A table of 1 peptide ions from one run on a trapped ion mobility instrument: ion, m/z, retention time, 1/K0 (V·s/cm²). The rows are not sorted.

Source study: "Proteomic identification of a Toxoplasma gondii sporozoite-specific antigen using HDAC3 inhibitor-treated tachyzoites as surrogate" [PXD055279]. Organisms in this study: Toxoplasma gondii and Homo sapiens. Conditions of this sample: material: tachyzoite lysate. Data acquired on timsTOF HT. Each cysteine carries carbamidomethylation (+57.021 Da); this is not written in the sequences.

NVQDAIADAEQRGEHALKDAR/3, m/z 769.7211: 11.4 min, 1/K0 1.019